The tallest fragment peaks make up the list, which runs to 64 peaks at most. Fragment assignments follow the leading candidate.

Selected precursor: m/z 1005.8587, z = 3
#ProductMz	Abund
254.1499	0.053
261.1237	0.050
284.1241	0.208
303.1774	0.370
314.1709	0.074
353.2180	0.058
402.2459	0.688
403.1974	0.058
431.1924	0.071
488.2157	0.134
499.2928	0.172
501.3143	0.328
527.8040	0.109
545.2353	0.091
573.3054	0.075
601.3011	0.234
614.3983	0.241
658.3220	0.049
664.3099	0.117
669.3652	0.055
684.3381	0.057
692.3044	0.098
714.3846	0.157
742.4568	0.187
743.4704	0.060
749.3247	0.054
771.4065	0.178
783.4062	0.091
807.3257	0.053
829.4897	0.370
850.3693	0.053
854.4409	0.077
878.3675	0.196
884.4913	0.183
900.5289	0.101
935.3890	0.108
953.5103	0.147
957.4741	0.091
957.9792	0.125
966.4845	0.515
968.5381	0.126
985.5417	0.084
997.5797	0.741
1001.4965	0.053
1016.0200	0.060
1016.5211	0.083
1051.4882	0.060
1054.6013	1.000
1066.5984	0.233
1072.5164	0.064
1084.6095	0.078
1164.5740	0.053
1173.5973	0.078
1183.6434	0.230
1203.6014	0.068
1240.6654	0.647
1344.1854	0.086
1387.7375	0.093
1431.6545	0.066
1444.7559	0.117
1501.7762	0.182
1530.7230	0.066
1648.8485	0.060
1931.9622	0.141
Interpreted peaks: 303.18 y2 | 402.25 y3 | 501.31 y4 | 614.40 y5 | 742.46 y6 | 829.49 y7 | 900.53 y8 | 997.58 y9 | 499.29 y9²⁺ | 1054.60 y10 | 527.80 y10²⁺ | 1183.64 y11 | 1240.67 y12 | 1387.74 y13 | 1444.76 y14 | 1501.78 y15 | 1648.85 y16 | 1931.96 y19 | 966.48 y19²⁺ | 1016.02 y20²⁺ | 314.17 b3 | 601.30 b6 | 714.38 b7 | 771.41 b8 | 884.49 b9 | 985.54 b10 | 1084.61 b11 | 957.47 y19-H2O²⁺ | 957.98 y19-NH3²⁺ | 1066.60 b11-H2O | 573.31 a6 | 284.12 internal PAD | 431.19 internal PADF | 488.22 internal PADFG | 545.24 internal PADFGG | 1016.52 y20²⁺ isotope
Peptide: LAEMGVLGLTVPADFGGFGEGPASQLVVQR
ID confidence: 99%
Alternative assignments: none
Precursor error: +0.2 ppm | Cleavages seen: 22 of 29 | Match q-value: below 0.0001 | Observed mass: 3014.554 Da

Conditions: The sample under study is from Cupriavidus necator H16. Conditions of this sample: strain: H16 (DSM 428); genome: GCA_000009285.2; material: whole cells; setting: chemostat steady state; medium: minimal medium, ammonium limitation (fructose carbon source); dilution rate: 0.25 per hour. Cleavage enzyme: trypsin. Data were collected with HCD fragmentation on Q Exactive HF.